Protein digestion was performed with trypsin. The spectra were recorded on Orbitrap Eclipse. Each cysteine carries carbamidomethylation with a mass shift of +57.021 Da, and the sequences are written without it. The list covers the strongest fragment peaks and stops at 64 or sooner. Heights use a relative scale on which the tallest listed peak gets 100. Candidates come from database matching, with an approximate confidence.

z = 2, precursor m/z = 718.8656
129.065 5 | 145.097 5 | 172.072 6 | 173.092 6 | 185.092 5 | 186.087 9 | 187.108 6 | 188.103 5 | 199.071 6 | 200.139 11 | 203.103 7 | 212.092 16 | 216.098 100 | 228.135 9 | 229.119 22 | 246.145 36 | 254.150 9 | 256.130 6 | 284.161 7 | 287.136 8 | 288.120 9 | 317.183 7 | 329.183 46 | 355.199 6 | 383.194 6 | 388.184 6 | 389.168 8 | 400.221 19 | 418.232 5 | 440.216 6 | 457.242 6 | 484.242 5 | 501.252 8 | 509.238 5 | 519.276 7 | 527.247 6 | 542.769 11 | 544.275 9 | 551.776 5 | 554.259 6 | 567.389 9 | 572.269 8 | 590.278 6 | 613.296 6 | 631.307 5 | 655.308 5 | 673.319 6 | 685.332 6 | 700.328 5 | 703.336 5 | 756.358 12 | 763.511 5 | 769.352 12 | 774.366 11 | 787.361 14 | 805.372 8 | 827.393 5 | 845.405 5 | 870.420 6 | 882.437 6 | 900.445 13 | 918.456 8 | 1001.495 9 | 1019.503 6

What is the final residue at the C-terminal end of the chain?
It is leucine or isoleucine (L/I).

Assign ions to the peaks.
246.145: y2
317.183: y3
418.232: y4
519.276: y5
216.098: b2
329.183: b3
400.221: b4
457.242: b5
544.275: b6
631.307: b7
805.372: b9
918.456: b10
1019.503: b11
228.135: y2-H2O
229.119: y2-NH3
199.071: b2-NH3
383.194: b4-NH3
440.216: b5-NH3
527.247: b6-NH3
613.296: b7-H2O
700.328: b8-H2O
787.361: b9-H2O
900.445: b10-H2O
1001.495: b11-H2O
188.103: a2
129.065: internal-AG
145.097: internal-TA-CO
173.092: internal-TA
185.092: internal-TT-H2O
186.087: internal-AN
203.103: internal-TT
287.136: internal-TAN
388.184: internal-TTAN

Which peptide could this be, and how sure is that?
TNIAGSSSSITTANL
Assignment confidence: 99%

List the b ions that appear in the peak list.
b2, b3, b4, b5, b6, b7, b9, b10 and b11.

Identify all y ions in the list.
y2, y3, y4 and y5.

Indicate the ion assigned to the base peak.
m/z 216.098, ion b2, the first 2 residues (TN), charge 1+.